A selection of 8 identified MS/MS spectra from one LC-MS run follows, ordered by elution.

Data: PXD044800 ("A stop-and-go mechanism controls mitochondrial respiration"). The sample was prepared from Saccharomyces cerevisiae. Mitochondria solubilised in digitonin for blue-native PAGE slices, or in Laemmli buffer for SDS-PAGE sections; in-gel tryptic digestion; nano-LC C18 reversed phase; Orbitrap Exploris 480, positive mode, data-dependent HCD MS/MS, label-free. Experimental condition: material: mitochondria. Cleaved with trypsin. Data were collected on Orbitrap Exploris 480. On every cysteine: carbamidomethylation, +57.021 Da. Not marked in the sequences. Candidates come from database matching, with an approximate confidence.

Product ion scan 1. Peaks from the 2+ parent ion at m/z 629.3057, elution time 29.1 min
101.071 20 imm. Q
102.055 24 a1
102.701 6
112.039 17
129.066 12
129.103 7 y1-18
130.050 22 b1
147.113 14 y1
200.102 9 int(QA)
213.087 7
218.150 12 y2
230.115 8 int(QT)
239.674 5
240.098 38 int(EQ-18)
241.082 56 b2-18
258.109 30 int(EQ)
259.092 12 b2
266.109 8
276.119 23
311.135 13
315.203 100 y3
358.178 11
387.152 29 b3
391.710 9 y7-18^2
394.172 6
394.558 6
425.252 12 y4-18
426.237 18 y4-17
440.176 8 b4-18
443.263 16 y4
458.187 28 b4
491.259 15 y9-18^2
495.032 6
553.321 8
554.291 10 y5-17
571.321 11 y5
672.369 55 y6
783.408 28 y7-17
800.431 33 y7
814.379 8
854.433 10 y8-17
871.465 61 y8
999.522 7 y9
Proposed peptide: (+42.01)-SEQAQTQQPAK
Estimated probability: 0.99
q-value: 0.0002; Source protein: MICOS complex subunit MIC10 (MIC10, Q96VH5); Protein's organism: Saccharomyces cerevisiae; Neutral mass: 1256.597 Da

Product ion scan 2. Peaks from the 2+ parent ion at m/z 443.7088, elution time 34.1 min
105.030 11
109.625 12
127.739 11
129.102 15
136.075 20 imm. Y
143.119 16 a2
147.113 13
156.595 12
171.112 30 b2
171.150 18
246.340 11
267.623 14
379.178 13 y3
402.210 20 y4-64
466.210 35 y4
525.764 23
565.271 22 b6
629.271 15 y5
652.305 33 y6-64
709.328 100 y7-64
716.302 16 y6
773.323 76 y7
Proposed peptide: IGSYSGM(+15.99)R
Estimated probability: 0.99
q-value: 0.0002; Source protein: Small ribosomal subunit protein uS13m (SWS2, P53937); Protein's organism: Saccharomyces cerevisiae; Neutral mass: 885.403 Da

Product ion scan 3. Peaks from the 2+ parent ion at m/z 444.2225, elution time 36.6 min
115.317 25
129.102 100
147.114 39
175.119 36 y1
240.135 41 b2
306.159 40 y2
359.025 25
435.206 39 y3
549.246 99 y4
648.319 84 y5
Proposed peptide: (-17.03)-QKVNEMR
Estimated probability: 0.99
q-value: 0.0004; Source protein: Respiratory supercomplex factor 2, mitochondrial (RCF2, P53721); Protein's organism: Saccharomyces cerevisiae; Neutral mass: 886.430 Da

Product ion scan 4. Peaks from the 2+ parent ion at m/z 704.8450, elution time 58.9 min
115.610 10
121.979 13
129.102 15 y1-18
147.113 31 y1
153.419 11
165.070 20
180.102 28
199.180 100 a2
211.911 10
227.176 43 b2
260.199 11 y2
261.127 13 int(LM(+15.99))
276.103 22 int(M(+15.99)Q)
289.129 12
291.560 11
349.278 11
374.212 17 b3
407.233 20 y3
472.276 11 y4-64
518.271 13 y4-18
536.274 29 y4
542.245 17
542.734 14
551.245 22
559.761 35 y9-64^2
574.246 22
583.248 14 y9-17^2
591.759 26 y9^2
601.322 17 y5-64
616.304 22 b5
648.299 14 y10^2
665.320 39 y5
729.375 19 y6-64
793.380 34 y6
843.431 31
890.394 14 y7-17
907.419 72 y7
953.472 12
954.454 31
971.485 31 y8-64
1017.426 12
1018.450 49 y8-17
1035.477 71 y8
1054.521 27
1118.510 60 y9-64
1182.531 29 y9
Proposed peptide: LLM(+15.99)QNQEEM(+15.99)LK
Estimated probability: 0.99
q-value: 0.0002; Source protein: ADP,ATP carrier protein 1 (AAC1, P04710); Protein's organism: Saccharomyces cerevisiae; Neutral mass: 1407.675 Da

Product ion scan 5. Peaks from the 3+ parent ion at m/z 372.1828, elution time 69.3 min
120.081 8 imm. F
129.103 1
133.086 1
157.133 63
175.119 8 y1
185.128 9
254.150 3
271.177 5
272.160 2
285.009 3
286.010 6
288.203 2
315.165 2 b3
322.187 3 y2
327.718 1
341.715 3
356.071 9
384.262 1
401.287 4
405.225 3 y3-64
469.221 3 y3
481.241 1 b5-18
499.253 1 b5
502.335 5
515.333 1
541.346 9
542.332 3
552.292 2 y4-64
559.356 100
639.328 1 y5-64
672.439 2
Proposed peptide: KEGPSFM(+15.99)FR
Estimated probability: 0.90
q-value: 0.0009; Source protein: Mitochondrial dicarboxylate transporter (DIC1, Q06143); Protein's organism: Saccharomyces cerevisiae; Neutral mass: 1113.527 Da

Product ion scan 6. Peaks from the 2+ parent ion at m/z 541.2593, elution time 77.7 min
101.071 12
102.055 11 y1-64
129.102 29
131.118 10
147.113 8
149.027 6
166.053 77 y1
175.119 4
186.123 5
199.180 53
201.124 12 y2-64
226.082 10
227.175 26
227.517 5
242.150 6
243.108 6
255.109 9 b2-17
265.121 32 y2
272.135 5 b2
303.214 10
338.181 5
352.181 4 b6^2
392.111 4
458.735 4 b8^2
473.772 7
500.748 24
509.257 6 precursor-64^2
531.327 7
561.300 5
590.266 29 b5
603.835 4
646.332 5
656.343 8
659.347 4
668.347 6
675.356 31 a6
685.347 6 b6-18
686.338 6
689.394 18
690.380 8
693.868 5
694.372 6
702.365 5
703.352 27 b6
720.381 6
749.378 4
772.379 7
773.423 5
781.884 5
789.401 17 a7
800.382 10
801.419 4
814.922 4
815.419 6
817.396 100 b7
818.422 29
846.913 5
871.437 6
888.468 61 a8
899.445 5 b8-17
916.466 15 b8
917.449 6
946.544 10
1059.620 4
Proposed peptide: DRFGNLNVM(+15.99)
Estimated probability: 0.99
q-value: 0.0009; Source protein: ATP synthase subunit d, mitochondrial (ATP7, P30902); Protein's organism: Saccharomyces cerevisiae; Neutral mass: 1080.504 Da

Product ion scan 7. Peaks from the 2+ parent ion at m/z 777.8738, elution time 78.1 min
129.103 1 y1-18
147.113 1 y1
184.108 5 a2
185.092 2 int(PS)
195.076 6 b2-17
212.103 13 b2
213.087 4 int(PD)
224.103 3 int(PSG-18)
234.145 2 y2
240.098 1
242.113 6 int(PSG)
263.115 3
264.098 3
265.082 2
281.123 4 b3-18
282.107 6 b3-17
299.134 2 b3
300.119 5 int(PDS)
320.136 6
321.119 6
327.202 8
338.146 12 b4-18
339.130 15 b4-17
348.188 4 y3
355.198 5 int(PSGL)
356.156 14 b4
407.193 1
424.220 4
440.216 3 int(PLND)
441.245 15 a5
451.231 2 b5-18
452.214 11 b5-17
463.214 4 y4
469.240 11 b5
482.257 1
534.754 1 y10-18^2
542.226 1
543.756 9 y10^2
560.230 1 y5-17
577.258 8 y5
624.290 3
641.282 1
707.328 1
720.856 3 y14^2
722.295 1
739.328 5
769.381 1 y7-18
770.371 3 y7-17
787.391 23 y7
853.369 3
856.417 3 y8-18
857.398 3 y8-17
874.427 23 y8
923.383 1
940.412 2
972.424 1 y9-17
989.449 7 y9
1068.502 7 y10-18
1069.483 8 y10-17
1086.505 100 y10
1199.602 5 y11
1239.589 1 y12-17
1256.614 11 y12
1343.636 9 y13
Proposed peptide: NPSGLPDSPLNDNSK
Estimated probability: 0.99
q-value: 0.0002; Source protein: Glycerol-3-phosphate dehydrogenase, mitochondrial (GUT2, P32191); Protein's organism: Saccharomyces cerevisiae; Neutral mass: 1553.733 Da

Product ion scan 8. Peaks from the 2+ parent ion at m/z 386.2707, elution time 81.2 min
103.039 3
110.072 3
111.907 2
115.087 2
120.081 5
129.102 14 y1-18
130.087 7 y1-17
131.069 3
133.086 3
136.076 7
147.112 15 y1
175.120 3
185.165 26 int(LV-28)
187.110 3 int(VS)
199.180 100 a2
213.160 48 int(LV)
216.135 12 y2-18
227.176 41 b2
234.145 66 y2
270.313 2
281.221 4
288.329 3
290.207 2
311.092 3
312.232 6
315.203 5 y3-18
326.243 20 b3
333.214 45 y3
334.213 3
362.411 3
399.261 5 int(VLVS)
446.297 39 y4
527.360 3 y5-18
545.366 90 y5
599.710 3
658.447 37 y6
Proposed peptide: LLVLVSK
Estimated probability: 0.99
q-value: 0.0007; Source protein: Acyl-coenzyme A oxidase (POX1, P13711); Protein's organism: Saccharomyces cerevisiae; Neutral mass: 770.527 Da